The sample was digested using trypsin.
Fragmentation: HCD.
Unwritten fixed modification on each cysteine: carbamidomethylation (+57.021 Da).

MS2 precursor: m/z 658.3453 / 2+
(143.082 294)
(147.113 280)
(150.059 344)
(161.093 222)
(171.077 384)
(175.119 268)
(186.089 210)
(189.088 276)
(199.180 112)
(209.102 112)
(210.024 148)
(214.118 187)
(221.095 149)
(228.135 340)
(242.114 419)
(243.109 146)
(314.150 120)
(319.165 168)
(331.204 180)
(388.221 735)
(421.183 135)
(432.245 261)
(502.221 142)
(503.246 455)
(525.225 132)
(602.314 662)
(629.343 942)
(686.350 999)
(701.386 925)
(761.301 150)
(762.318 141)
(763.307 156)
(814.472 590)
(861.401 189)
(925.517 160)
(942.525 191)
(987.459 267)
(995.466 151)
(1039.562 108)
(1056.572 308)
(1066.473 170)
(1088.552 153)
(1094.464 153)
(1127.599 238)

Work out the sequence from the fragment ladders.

The precursor ion (m/z 658.3453, charge 2+) has a neutral mass of 1314.676 Da.

y series, C-terminal end first, starting from the mass of water plus a proton (19.018):
y1 147.113: +128.095 = K
y3 331.204: +184.091 = a gap that could be P + S
y4 388.221: +57.017 = G
y5 503.246: +115.025 = D
y6 602.314: +99.068 = V
y7 701.386: +99.072 = V
y8 814.472: +113.086 = L/I
y9 942.525: +128.053 = Q
y10 1056.572: +114.047 = N
y11 1127.599: +71.027 = A
MH+ exceeds the last y ion by 188.08, corresponding to a gap that could be S + T

b ions: N-terminus first, starting mass one proton (1.007):
b2 189.088: +188.081 = a gap that could be G + M, or S + T
b? 502.221: +313.133 = an unresolved gap

So far the sequence reads [188.081 Da]ANQLVVDG[184.091 Da]K, with masses in place of the unread parts. I and L are not distinguished.

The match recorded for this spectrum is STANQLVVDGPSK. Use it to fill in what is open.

Gap 188.081 -> ST (188.080)
Gap 184.091 -> PS (184.085)
The peptide's calculated mass is 1314.678 Da.

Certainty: 99%
Annotation:
- y1, 147.113
- a2, 161.093
- b2-H2O, 171.077
- int. AN, 186.089
- b2, 189.088
- b3-H2O, 242.114
- int. NQ, 243.109
- int. ANQ, 314.150
- y3, 331.204
- y4, 388.221
- b5, 502.221
- y5, 503.246
- y6, 602.314
- y7, 701.386
- y8, 814.472
- y9-NH3, 925.517
- y9, 942.525
- y10-NH3, 1039.562
- y10, 1056.572
- y11, 1127.599